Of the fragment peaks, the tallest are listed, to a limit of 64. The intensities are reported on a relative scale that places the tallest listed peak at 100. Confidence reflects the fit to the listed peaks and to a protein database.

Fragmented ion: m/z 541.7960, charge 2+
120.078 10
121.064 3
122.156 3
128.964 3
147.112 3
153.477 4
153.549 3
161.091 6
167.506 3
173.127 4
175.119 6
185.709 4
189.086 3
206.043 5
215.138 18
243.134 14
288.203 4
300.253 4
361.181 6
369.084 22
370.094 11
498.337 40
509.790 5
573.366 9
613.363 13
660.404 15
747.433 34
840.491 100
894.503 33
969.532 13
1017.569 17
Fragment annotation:
- 175.119: y1
- 288.203: y2
- 573.366: y5
- 660.404: y6
- 747.433: y7
- 894.503: y8
- 189.086: b2
- 161.091: a2
- 120.078: imm(F)
First choice: TSFSSALTLR (99%)
Modifications: none | Formula: C47H79N13O16 | Precursor mass error: +0.6 ppm | Matched intensity: 29% | Bond coverage: 6 of 9 | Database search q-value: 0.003 | Species: Homo sapiens

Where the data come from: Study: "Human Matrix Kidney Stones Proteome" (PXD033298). Biological source: Homo sapiens. Protein digestion was performed with trypsin. Spectra from Orbitrap Fusion.